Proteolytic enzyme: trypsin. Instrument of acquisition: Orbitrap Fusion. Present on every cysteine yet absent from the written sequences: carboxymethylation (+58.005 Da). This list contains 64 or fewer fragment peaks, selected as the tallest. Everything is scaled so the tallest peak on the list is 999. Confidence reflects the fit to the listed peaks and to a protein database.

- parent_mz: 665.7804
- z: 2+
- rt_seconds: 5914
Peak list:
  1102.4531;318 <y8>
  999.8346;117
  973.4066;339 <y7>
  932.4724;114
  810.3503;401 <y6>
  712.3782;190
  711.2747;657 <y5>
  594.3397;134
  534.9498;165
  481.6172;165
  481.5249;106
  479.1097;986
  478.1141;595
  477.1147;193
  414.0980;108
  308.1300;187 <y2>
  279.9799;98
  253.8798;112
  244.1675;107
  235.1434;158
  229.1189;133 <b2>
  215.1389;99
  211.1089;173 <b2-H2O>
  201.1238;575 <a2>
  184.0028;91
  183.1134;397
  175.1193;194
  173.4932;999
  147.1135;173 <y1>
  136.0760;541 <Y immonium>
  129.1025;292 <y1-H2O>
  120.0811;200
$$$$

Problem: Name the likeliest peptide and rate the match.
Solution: EVEYVCELCK, 0.98

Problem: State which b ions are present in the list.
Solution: b2.

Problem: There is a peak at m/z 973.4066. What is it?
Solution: At m/z 973.4066 the ion is y7, which denotes the last 7 residues (YVCELCK), charge 1+.

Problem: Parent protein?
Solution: LIM and cysteine-rich domains protein 1 (LMCD1, Q9NZU5), residues 238 to 247.